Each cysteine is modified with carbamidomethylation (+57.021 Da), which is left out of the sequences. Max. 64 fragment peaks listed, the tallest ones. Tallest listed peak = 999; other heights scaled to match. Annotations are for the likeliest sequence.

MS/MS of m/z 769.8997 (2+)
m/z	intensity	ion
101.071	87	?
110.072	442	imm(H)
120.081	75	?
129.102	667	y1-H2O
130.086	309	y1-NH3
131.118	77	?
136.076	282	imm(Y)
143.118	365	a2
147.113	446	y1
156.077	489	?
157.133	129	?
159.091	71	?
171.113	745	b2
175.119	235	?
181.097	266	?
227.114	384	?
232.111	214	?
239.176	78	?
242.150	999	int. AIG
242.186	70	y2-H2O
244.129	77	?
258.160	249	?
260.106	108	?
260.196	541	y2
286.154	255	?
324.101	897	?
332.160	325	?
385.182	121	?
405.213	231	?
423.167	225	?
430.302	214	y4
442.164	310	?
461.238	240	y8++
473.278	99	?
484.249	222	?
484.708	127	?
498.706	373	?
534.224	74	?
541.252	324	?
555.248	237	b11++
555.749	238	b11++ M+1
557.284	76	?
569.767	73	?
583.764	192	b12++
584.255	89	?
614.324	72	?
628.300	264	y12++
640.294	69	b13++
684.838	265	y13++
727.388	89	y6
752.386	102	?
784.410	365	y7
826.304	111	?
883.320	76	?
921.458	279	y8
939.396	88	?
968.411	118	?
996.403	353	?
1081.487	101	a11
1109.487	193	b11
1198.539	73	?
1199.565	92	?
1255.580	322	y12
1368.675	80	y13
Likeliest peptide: VAIGGGYHGCHGILK (high)
Molecular formula: C68H107N21O18S
Calculated mass: 1537.7824 Da
Mass error: +1.6 ppm
Explained intensity: 52%
Bond coverage: 9 of 14
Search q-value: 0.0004
From protein: Cystathionine beta-lyase (NCU00522, Q7SCL5)
Location: 125-139
Protein's organism: Neurospora crassa

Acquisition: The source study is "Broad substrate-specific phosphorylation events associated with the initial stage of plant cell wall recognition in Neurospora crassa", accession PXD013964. The sample originates from Neurospora crassa. The sample: strain: FGSC 2489; genotype: wild type; medium: Vogel's salts, pre-grown on 2% sucrose; treatment: glucomannodextrins; dose: 2 mM; time: 2 minute. Digestion: trypsin. The spectra were recorded on Q Exactive.